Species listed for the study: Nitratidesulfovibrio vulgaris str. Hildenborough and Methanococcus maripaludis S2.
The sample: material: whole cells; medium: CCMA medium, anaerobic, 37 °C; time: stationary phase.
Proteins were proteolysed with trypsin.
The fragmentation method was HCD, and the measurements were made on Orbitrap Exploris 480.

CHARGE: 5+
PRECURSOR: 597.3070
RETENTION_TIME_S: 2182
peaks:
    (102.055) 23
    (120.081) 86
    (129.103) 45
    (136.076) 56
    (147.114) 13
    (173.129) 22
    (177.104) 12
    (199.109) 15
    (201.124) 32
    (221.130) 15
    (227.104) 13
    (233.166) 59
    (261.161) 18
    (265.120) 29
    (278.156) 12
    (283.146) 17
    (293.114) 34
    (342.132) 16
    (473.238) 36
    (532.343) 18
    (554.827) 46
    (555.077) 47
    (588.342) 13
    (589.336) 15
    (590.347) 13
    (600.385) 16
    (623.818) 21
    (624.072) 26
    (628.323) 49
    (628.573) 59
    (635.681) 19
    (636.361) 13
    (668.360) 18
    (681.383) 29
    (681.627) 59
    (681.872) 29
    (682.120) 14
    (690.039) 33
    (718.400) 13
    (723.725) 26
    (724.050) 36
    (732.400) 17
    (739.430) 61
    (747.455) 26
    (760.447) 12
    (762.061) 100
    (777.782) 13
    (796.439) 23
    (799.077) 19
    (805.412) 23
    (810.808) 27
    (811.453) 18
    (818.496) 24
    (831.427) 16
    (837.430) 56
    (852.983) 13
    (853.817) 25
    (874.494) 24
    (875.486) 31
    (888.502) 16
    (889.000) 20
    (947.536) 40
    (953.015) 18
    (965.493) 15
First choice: VTSANPEDTYEALQKYGRDLVEEARK
Conf.: probable
PTMs: none; Cleavages seen: 12 of 25; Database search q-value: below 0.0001; Protein's organism: Nitratidesulfovibrio vulgaris; Order taken from the database: V1-T2, S3-N5, P6-E7, Y16-R25
Interpreted peaks:
102.06,immonium E
129.10,y1-H2O
136.08,immonium Y
147.11,y1
173.13,a2
201.12,b2
342.13,internal PED
473.24,b5
635.68,y16^3
668.36,y11^2
690.04,y17^3
723.73,y18^3
732.40,y12^2
762.06,y19^3
796.44,y13^2
837.43,y21^3
852.98,y14^2
888.50,y15^2
889.00,y15^2 isotope
953.02,y16^2